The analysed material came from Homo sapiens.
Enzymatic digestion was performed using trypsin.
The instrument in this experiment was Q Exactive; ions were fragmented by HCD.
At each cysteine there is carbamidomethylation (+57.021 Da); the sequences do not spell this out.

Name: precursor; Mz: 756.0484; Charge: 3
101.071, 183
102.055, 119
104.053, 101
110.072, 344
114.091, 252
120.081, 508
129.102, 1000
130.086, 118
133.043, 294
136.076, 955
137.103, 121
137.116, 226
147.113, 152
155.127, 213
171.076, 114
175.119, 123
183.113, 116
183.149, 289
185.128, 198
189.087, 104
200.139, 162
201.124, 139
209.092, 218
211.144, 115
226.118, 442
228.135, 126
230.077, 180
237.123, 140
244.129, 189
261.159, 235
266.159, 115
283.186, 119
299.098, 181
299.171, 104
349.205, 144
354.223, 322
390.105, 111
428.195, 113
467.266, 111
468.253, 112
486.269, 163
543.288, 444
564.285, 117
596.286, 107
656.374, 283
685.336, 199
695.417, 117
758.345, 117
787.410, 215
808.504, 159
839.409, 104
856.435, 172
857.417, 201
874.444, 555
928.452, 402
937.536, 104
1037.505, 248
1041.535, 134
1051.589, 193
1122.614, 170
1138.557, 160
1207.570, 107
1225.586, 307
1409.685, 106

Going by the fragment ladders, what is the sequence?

The precursor ion (m/z 756.0484, charge 3+) has a neutral mass of 2265.123 Da.

y-ion series, C-terminus onward, starting at 19.018 (water plus a proton):
y1 147.113: +128.095 = K
y3 349.205: +202.092 = a gap (could be A + M, or T + T, in either order)
y4 486.269: +137.064 = H
y5 543.288: +57.019 = G
y6 656.374: +113.086 = L/I
y7 787.410: +131.036 = M
y8 874.444: +87.034 = S
y9 1037.505: +163.061 = Y
y10 1138.557: +101.052 = T
y11 1225.586: +87.029 = S
Final y -> MH+: 1040.54 = residues left unassigned

b series, reading in from the N-terminus, initial value a proton (1.007):
b2 244.129: +243.122 = a gap (could be D + K, or R + S, in either order)
b ion 758.345: +514.216 = residues left unassigned
b ion 857.417: +99.072 = V
b ion 928.452: +71.035 = A
b ion 1041.535: +113.083 = L/I

These singly charged ions give only part of the sequence: (243.122 Da)(514.216 Da)VALSTYSMLGH(202.092 Da)K. Mass does not tell L from I, so L stands for either.

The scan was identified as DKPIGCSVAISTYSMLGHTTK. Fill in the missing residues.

- DK: calculated 243.122, observed 243.122
- PIGC[Carbamidomethyl]S: calculated 514.221, observed 514.216
- TT: calculated 202.095, observed 202.092
Peptide mass: 2265.113 Da (calculated).

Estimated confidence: 0.99
Fragment assignments: Imm-M = 104.053; Imm-H = 110.072; y1-H2O = 129.102; y1-NH3 = 130.086; Imm-C(cam) = 133.043; Imm-Y = 136.076; y1 = 147.113; int ST-H2O = 171.076; int IS-H2O = 183.113; int PI-CO = 183.149; int AI = 185.128; int ST = 189.087; int IS = 201.124; int PI = 211.144; b2-H2O = 226.118; b2 = 244.129; y3 = 349.205; int PIGC = 428.195; y4-H2O = 468.253; y4 = 486.269; y5 = 543.288; y6 = 656.374; b7 = 758.345; y7 = 787.410; b8-H2O = 839.409; y8-H2O = 856.435; b8 = 857.417; y8 = 874.444; b9 = 928.452; y9 = 1037.505; b10 = 1041.535; y10 = 1138.557; y11-H2O = 1207.570; y11 = 1225.586; y13 = 1409.685